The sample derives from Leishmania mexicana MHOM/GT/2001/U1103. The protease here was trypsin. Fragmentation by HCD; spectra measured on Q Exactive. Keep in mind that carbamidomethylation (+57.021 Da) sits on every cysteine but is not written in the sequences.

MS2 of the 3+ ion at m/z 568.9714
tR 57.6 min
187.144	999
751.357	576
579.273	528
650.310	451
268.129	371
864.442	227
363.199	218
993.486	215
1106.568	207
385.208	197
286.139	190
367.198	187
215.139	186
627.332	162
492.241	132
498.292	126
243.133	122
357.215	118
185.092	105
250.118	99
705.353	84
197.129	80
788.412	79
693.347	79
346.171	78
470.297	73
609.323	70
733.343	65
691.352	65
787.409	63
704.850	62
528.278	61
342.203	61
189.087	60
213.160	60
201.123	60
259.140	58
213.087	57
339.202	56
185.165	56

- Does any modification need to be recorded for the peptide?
  No, none to report.

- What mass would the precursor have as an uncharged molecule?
  Take the m/z, subtract 1.00728, multiply what remains by 3, and you get 1703.892 Da.

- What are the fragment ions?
  y3 +STR = 363.199; y4 +E = 492.241; y5 +S = 579.273; y6 +A = 650.310; y7 +T = 751.357; y8 +I = 864.442; y9 +E = 993.486; y10 +L = 1106.568; b2 +TI = 215.139; y2-NH3 = 259.140; y3-NH3 = 346.171; y7-H2O = 733.343; b2-H2O = 197.129; a2 = 187.144; int(PS) = 185.092; int(VL-CO) = 185.165; int(ST) = 189.087; int(TV) = 201.123; int(VL) = 213.160; int(LE) = 243.133; int(PST-H2O) = 268.129; int(PST) = 286.139; int(VLE) = 342.203; int(PSTV) = 385.208; int(PSTVL) = 498.292; int(PSTVLE) = 627.332

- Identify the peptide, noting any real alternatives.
  TIPSTVLEITASESTR
ID confidence: secure